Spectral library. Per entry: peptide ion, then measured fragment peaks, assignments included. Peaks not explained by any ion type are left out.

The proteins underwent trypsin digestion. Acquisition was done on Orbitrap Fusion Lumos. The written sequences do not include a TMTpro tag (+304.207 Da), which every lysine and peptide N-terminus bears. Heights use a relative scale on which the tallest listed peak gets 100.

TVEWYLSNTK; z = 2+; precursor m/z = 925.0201
m/z = 406.261 | rel = 100 | ion = b1
m/z = 634.373 | rel = 88 | ion = b3
m/z = 753.439 | rel = 61 | ion = y4
m/z = 451.319 | rel = 60 | ion = y1
m/z = 820.449 | rel = 60 | ion = b4
m/z = 984.517 | rel = 58 | ion = b5 isotope
m/z = 983.518 | rel = 53 | ion = b5
m/z = 866.528 | rel = 47 | ion = y5
m/z = 505.331 | rel = 40 | ion = b2
m/z = 552.368 | rel = 35 | ion = y2
m/z = 305.214 | rel = 31 | ion = intact tag
m/z = 666.411 | rel = 30 | ion = y3
m/z = 792.458 | rel = 26 | ion = a4
m/z = 1029.591 | rel = 20 | ion = y6
m/z = 1096.601 | rel = 18 | ion = b6
m/z = 378.268 | rel = 14 | ion = a1
Chance of being right: 99%

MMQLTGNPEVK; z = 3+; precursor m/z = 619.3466
m/z = 451.320 | rel = 100 | ion = y1
m/z = 695.353 | rel = 36 | ion = b3
m/z = 550.387 | rel = 34 | ion = y2
m/z = 305.214 | rel = 22 | ion = intact tag
m/z = 567.295 | rel = 20 | ion = b2
m/z = 436.255 | rel = 17 | ion = b1
m/z = 776.482 | rel = 15 | ion = y4
m/z = 388.745 | rel = 7 | ion = y4++
m/z = 379.739 | rel = 6 | ion = y4-H2O++
Chance of being right: 99%

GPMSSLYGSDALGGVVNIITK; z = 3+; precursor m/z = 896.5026
m/z = 665.450 | rel = 100 | ion = y3
m/z = 552.367 | rel = 91 | ion = y2
m/z = 877.478 | rel = 79 | ion = b6
m/z = 451.319 | rel = 50 | ion = y1
m/z = 1040.542 | rel = 41 | ion = b7
m/z = 892.578 | rel = 36 | ion = y5
m/z = 764.394 | rel = 32 | ion = b5
m/z = 991.648 | rel = 30 | ion = y6
m/z = 590.327 | rel = 17 | ion = b3
m/z = 423.149 | rel = 15 | ion = int. YGSD
m/z = 214.119 | rel = 14 | ion = int. VN
m/z = 1097.569 | rel = 13 | ion = b8
m/z = 1299.624 | rel = 11 | ion = b10
m/z = 677.356 | rel = 11 | ion = b4
m/z = 136.076 | rel = 11 | ion = imm. Y
m/z = 1184.597 | rel = 11 | ion = b9
m/z = 1370.646 | rel = 10 | ion = b11
m/z = 859.466 | rel = 9 | ion = b6-H2O
m/z = 362.236 | rel = 9 | ion = b1
m/z = 305.215 | rel = 8 | ion = intact tag
m/z = 313.188 | rel = 8 | ion = int. VVN
Chance of being right: 99%

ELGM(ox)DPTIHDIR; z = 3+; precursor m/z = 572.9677
m/z = 288.203 | rel = 100 | ion = y2
m/z = 604.364 | rel = 67 | ion = b3
m/z = 851.474 | rel = 52 | ion = y7
m/z = 540.289 | rel = 46 | ion = y4
m/z = 802.427 | rel = 46 | ion = b5-CH4SO
m/z = 434.258 | rel = 41 | ion = b1
m/z = 653.373 | rel = 33 | ion = y5
m/z = 754.420 | rel = 32 | ion = y6
m/z = 866.427 | rel = 26 | ion = b5
m/z = 547.343 | rel = 25 | ion = b2
m/z = 426.240 | rel = 25 | ion = y7++
m/z = 270.648 | rel = 16 | ion = y4++
m/z = 403.230 | rel = 15 | ion = y3
m/z = 564.278 | rel = 13 | ion = int. PTIHD
m/z = 175.119 | rel = 12 | ion = y1
m/z = 253.093 | rel = 10 | ion = int. HD
m/z = 751.400 | rel = 8 | ion = b4
m/z = 366.177 | rel = 8 | ion = int. IHD
m/z = 305.214 | rel = 8 | ion = intact tag
m/z = 687.400 | rel = 8 | ion = b4-CH4SO
m/z = 966.500 | rel = 7 | ion = y8
m/z = 833.462 | rel = 6 | ion = y7-H2O
m/z = 377.714 | rel = 5 | ion = y6++
m/z = 715.350 | rel = 4 | ion = b10++
m/z = 327.191 | rel = 4 | ion = y5++
m/z = 519.347 | rel = 4 | ion = a2
Chance of being right: 99%

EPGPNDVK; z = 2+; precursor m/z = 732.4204
m/z = 1030.584 | rel = 100 | ion = y7
m/z = 434.257 | rel = 96 | ion = b1
m/z = 451.319 | rel = 30 | ion = y1
m/z = 550.388 | rel = 29 | ion = y2
m/z = 515.796 | rel = 26 | ion = y7++
m/z = 406.262 | rel = 19 | ion = a1
m/z = 914.452 | rel = 19 | ion = b6
m/z = 876.501 | rel = 15 | ion = y5
m/z = 481.203 | rel = 12 | ion = int. PGPND
m/z = 933.529 | rel = 10 | ion = y6
m/z = 1013.526 | rel = 8 | ion = b7
m/z = 588.330 | rel = 8 | ion = b3
m/z = 305.214 | rel = 8 | ion = intact tag
m/z = 665.415 | rel = 7 | ion = y3
m/z = 438.759 | rel = 7 | ion = y5++
m/z = 723.414 | rel = 5 | ion = p-H2O++
m/z = 799.426 | rel = 3 | ion = b5
m/z = 366.177 | rel = 3 | ion = int. PGPN
m/z = 779.457 | rel = 3 | ion = y4
m/z = 1012.572 | rel = 3 | ion = y7-H2O
m/z = 580.270 | rel = 3 | ion = int. PGPNDV
Chance of being right: 99%